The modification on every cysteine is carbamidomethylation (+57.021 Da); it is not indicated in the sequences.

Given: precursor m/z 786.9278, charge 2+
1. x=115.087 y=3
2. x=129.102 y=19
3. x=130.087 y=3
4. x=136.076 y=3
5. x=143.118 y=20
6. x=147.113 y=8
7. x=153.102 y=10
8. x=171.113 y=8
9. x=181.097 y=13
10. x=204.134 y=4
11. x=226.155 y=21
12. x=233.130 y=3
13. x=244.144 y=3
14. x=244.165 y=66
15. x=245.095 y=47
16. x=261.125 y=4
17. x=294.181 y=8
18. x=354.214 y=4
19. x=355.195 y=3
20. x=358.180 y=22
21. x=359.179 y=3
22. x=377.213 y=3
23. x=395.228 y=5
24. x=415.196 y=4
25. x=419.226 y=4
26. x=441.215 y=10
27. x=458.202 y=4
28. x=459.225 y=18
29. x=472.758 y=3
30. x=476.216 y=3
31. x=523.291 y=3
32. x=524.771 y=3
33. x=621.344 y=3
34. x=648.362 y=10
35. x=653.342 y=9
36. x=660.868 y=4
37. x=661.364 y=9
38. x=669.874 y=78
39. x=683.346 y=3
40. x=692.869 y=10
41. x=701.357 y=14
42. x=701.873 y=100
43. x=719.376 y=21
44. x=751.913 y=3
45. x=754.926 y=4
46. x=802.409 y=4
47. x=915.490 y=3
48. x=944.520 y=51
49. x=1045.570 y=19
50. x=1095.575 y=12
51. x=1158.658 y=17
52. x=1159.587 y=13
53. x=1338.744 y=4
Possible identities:
1. AVPM[Oxidation]LTPKPYSQPK, secure, 99%
Modifications: oxidation on M4 | Calculated mass: 1571.8382 Da | Precursor error: +1.8 ppm | Intensity explained: 84% | Cleavages seen: 8 of 13 | Neutral mass: 1571.841 Da
Labelled peaks: y1+ at 147.113; y2+ at 244.165; y6+ at 719.376; y8+ at 944.520; y8++ at 472.758; y9+ at 1045.570; y9++ at 523.291; y10+ at 1158.658; y11++ at 653.342; y12++ at 701.873; b2+ at 171.113; b4+ at 415.196; y1-H2O+ at 129.102; y1-NH3+ at 130.087; y2-H2O+ at 226.155; y3-H2O+ at 354.214; y3-NH3+ at 355.195; y6-H2O+ at 701.357; y11-CH4SO++ at 621.344; y12-CH4SO+ at 1338.744; y12-CH4SO++ at 669.874; y12-H2O++ at 692.869; b2-H2O+ at 153.102; b8-NH3++ at 419.226; a2+ at 143.118; precursor-CH4SO++ at 754.926; M[Oxidation]L-CO internal at 233.130; PM[Oxidation] internal at 245.095; M[Oxidation]L internal at 261.125; PM[Oxidation]L internal at 358.180; PM[Oxidation]LT internal at 459.225; PYSQ internal at 476.216; imm(Y) at 136.076

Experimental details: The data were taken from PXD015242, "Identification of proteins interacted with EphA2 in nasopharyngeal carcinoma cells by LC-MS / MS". Source organism: Homo sapiens. The protease here was trypsin. Instrument and fragmentation method: Q Exactive, HCD.